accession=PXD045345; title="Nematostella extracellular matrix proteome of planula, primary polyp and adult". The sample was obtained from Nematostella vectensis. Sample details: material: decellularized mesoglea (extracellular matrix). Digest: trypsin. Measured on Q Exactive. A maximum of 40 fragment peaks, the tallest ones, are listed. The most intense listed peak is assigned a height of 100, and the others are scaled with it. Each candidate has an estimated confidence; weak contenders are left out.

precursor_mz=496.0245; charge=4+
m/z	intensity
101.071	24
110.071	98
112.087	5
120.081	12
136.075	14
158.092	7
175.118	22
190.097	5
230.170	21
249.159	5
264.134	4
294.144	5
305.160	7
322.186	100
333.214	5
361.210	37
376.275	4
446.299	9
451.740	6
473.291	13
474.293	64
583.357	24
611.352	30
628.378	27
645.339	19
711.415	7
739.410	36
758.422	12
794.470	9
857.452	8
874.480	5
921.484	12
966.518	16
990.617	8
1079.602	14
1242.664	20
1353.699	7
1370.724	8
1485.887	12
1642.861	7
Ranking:
* (tmt)-MLHQYIGDK(tmt)DFR	99%
Elemental formula: C84[13C]8H143N21[15N]2O23S | Calculated mass: 1980.0657 Da | Precursor mass error: +1.6 ppm | Intensity explained: 86% | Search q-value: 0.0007 | Species: Nematostella vectensis | Observed mass: 1980.069 Da | Residues whose order the peaks leave open: G7-D8, K9-D10
Assignments: 101.07 is Imm-Q | 110.07 is Imm-H | 112.09 is Imm-R-NH3 | 120.08 is Imm-F | 136.08 is Imm-Y | 158.09 is y1-NH3+ | 175.12 is y1+ | 230.17 is cleaved tag | 305.16 is y2-NH3+ | 322.19 is y2+ | 333.21 is a1+ | 361.21 is b1+ | 446.30 is a2+ | 451.74 is b5++ | 473.29 is DK(tmt) internal | 474.29 is b2+ | 583.36 is a3+ | 611.35 is b3+ | 645.34 is GDK(tmt)D internal | 711.42 is a4+ | 739.41 is b4+ | 794.47 is y4+ | 966.52 is y6+ | 1079.60 is y7+ | 1242.66 is y8+ | 1353.70 is y9-NH3+ | 1370.72 is y9+ | 1642.86 is b10-NH3+